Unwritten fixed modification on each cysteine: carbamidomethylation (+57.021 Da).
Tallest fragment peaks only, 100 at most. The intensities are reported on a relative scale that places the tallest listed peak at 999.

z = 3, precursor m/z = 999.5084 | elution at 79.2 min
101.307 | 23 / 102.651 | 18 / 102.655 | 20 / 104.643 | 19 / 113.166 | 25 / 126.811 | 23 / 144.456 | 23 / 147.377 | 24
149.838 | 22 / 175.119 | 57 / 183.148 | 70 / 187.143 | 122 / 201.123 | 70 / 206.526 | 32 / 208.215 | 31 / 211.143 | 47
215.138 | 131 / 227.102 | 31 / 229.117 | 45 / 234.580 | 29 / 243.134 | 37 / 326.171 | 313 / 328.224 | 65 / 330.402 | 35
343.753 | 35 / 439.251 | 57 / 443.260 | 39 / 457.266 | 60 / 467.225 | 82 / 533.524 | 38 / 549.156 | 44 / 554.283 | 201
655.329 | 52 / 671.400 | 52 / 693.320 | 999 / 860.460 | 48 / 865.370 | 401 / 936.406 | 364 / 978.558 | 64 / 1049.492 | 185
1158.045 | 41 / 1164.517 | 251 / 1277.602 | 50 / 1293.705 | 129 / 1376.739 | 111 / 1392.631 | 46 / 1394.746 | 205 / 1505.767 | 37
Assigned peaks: {"y1": 175.119, "y3": 467.225, "y5": 693.320, "y7": 865.370, "y8": 936.406, "y9": 1049.492, "y10": 1164.517, "y11": 1277.602, "y12": 1392.631, "b2": 215.138, "b3": 328.224, "b4": 457.266, "b6": 671.400, "b9": 978.558, "b12": 1293.705, "b13": 1394.746, "b16^2": 860.460, "b4-H2O": 439.251, "b13-H2O": 1376.739, "a2": 187.143, "internal PL-CO": 183.148, "internal SL": 201.123, "internal PL": 211.143, "internal PE": 227.102, "internal LD": 229.117, "internal LE": 243.134, "internal PLD": 326.171, "internal PLDID": 554.283}
Putative peptide: TLLETLLGHSLDTPLDIDIAGDPEYER
Estimated probability: 99%
Other contenders: none found
Chemical formula: C132H210N32O47 | Theoretical neutral mass: 2995.5026 Da | Mass error: +0.3 ppm | Matched intensity: 88% | Bonds covered: 16 of 26 | From protein: Protocadherin-1 (PCDH1, Q08174) | Organism: Homo sapiens | Residues whose order the peaks leave open: T1-L2, T5-L6, L7-H9, S10-D12, P14-L15, G21-D22, P23-E24, Y25-E26

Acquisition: The sample analysed here came from Homo sapiens. The sample: run type: fraction series; material: purified dynactin complex from brain; treatment: BS3 crosslinking; dose: 1.5 mM BS3; time: 2 hours crosslinking at 4 °C; extract: peptide size exclusion crosslink enrichment; fraction: SEC fraction 10. The peptides result from digestion with trypsin. The peptides were measured on Orbitrap Fusion Lumos.